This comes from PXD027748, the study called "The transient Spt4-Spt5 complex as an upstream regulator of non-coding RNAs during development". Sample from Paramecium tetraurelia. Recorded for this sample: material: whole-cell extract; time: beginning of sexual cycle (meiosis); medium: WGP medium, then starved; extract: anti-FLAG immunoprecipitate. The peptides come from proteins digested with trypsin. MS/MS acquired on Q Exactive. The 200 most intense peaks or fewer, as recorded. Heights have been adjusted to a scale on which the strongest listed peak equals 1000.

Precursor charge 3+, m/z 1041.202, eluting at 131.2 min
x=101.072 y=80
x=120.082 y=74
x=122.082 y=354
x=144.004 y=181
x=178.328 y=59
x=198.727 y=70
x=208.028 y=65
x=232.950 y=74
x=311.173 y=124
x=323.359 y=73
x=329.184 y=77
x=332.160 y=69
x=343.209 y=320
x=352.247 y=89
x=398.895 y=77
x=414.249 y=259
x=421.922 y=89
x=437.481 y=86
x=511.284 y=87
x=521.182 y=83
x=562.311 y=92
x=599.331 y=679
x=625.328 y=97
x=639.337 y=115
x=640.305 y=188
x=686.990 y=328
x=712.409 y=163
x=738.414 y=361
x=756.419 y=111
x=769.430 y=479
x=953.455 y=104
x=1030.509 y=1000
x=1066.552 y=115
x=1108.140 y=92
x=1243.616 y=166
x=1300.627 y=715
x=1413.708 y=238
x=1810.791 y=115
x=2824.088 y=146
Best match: GALSQVSIPQDAIDEAILGNVCSAGIGQAPAR (high, 90%)
Modifications: none; Theoretical neutral mass: 3120.5874 Da; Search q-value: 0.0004
Annotation:
| m/z | ion |
|---|---|
| 101.072 | a2+ |
| 311.173 | b4-H2O+ |
| 329.184 | b4+ |
| 343.209 | y3+ |
| 414.249 | y4+ |
| 599.331 | y6+ |
| 625.328 | b7-H2O+ |
| 712.409 | y7+ |
| 738.414 | b8-H2O+ |
| 756.419 | b8+ |
| 769.430 | y8+ |
| 1030.509 | y11+ |
| 1243.616 | y13+ |
| 1300.627 | y14+ |
| 1413.708 | y15+ |